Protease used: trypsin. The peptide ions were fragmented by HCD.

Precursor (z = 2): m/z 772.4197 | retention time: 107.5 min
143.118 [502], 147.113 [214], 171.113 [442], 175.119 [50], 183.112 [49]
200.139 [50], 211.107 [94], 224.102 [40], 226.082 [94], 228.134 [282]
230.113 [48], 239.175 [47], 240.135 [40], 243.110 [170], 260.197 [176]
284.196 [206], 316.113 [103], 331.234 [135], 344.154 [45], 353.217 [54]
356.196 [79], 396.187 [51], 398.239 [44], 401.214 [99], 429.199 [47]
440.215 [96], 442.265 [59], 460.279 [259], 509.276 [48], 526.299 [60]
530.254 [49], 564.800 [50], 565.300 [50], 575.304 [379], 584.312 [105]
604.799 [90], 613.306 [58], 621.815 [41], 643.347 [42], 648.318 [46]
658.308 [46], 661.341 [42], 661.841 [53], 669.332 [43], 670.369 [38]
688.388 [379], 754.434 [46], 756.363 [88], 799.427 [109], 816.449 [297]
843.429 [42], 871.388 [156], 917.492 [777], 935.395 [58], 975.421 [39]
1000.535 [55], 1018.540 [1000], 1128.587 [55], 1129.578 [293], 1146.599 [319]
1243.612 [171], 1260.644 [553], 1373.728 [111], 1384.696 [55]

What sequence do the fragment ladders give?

For precursor m/z 772.4197 and charge 2+: neutral mass 1542.825 Da.

The y series goes from the C-terminus, and its starting value is water plus a proton (19.018):
y1 147.113: +128.095 = K
y2 260.197: +113.084 = L/I
y3 331.234: +71.037 = A
y4 460.279: +129.045 = E
y5 575.304: +115.025 = D
y6 688.388: +113.084 = L/I
y7 816.449: +128.061 = Q
y8 917.492: +101.043 = T
y9 1018.540: +101.048 = T
y10 1146.599: +128.059 = Q
y11 1260.644: +114.045 = N
y12 1373.728: +113.084 = L/I
The whole peptide (MH+) lies 170.10 above the last y ion, matching perhaps A + V, or G + L/I (order unknown)

Reading from the N-terminal end, the b series starts at a proton (1.007):
b2 171.113: +170.106 = perhaps A + V, or G + L/I (order unknown)
b3 284.196: +113.083 = L/I
b4 398.239: +114.043 = N
b5 526.299: +128.060 = Q

From these steps alone: [170.106]LNQTTQLDEALK. L stands for leucine or isoleucine, which have the same mass.

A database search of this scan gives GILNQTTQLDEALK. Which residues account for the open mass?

GI accounts for the 170.106 gap (calc. 170.106).
The peptide's calculated mass is 1542.825 Da.

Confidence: firm, 99%
Peak labels:
- a(2), 143.118
- y(1), 147.113
- b(2), 171.113
- internal LN-CO, 200.139
- internal LN, 228.134
- internal QT, 230.113
- internal NQ, 243.110
- y(2), 260.197
- b(3), 284.196
- internal DEA, 316.113
- y(3), 331.234
- internal NQT, 344.154
- b(4), 398.239
- internal LDEA, 429.199
- y(4)-H2O, 442.265
- y(4), 460.279
- b(5)-NH3, 509.276
- b(5), 526.299
- y(10)-H2O++, 564.800
- y(10)-H2O++ 13C, 565.300
- y(5), 575.304
- y(11)-H2O++, 621.815
- y(6), 688.388
- y(7)-NH3, 799.427
- y(7), 816.449
- y(8), 917.492
- y(9)-H2O, 1000.535
- y(9), 1018.540
- y(10)-H2O, 1128.587
- y(10)-NH3, 1129.578
- y(10), 1146.599
- y(11)-NH3, 1243.612
- y(11), 1260.644
- y(12), 1373.728